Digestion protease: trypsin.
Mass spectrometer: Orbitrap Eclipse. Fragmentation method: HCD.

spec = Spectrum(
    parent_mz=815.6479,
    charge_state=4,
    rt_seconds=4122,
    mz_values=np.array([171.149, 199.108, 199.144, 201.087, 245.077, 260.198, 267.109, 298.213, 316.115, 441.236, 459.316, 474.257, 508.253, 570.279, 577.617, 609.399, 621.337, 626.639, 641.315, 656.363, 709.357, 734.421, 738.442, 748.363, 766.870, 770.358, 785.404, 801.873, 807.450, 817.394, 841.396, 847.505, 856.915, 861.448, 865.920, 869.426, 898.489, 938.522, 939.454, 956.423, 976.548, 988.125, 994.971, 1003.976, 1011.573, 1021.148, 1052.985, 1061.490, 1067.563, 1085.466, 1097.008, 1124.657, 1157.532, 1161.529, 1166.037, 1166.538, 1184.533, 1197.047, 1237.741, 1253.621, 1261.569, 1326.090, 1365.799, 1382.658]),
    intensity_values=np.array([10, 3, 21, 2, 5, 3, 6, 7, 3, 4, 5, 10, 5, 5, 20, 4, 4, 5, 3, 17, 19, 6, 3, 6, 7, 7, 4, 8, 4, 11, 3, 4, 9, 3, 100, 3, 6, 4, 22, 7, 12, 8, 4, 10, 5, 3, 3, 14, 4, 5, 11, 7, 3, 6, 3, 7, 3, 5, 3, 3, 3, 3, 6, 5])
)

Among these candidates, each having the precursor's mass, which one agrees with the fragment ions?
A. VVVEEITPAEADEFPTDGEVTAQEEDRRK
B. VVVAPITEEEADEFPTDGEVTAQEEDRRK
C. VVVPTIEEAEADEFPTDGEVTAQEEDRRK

The answer is C. Counting the matched b and y ions gives 21 for A, 20 for B and 24 for C.

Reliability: 99%
Interpreted peaks:
| m/z | ion |
|---|---|
| 171.149 | a2 |
| 199.108 | internal PT |
| 199.144 | b2 |
| 201.087 | internal EA |
| 245.077 | internal DE |
| 298.213 | b3 |
| 316.115 | internal EAD |
| 441.236 | internal PTIE |
| 459.316 | y3 |
| 570.279 | internal PTIEE |
| 577.617 | y15(3+) |
| 609.399 | b6 |
| 626.639 | y16(3+) |
| 641.315 | internal PTIEEA |
| 709.357 | y12(2+) |
| 738.442 | b7 |
| 766.870 | y13(2+) |
| 817.394 | y14(2+) |
| 856.915 | y15-H2O(2+) |
| 865.920 | y15(2+) |
| 938.522 | b9 |
| 939.454 | y16(2+) |
| 988.125 | y26(3+) |
| 994.971 | y17-H2O(2+) |
| 1003.976 | y17(2+) |
| 1021.148 | y27(3+) |
| 1052.985 | y18-NH3(2+) |
| 1061.490 | y18(2+) |
| 1067.563 | b10 |
| 1097.008 | y19(2+) |
| 1161.529 | y20(2+) |
| 1197.047 | y21(2+) |
| 1253.621 | b12 |
| 1261.569 | y22(2+) |
| 1326.090 | y23(2+) |
Apparently also in the isolation window: HEQILILEPPSDLK (2+, m/z 816.46): y2 260.198, b2 267.109, b4 508.253, b5 621.337, y6 656.363, b6 734.421, y7 785.404, b7 847.505, y8 898.489, b8 976.548, y9 1011.573, y10 1124.657, y11 1237.741, y12 1365.799